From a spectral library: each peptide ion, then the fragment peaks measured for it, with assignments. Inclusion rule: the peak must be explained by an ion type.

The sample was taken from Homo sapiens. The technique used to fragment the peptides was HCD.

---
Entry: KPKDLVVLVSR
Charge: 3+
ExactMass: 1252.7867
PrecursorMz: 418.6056
data:
  158.093: 6  # y1-NH3
  175.120: 25  # y1
  185.166: 23  # internal LV-CO
  201.125: 2  # internal DL-CO
  213.161: 13  # internal LV
  226.156: 10  # b2
  229.120: 2  # internal DL
  245.126: 15  # y2-NH3
  262.152: 23  # y2
  328.189: 3  # internal DLV
  336.241: 2  # b3-H2O
  341.184: 3  # internal PKD
  341.221: 3  # b6++
  343.211: 7  # y3-H2O
  344.194: 5  # y3-NH3
  354.249: 4  # b3
  361.222: 71  # y3
  451.269: 2  # b4-H2O
  454.269: 5  # internal PKDL
  456.292: 6  # y4-H2O
  457.282: 5  # y4-NH3
  469.281: 3  # b4
  474.307: 100  # y4
  553.338: 9  # internal PKDLV
  555.363: 4  # y5-H2O
  564.355: 2  # b5-H2O
  565.343: 2  # b5-NH3
  573.376: 61  # y5
  582.365: 13  # b5
  652.407: 2  # internal PKDLVV
  653.434: 3  # a6
  663.423: 5  # b6-H2O
  664.412: 6  # b6-NH3
  672.446: 3  # y6
  681.434: 32  # b6
  780.503: 8  # b7
  900.557: 2  # y8
Confidence in the match: high, 99%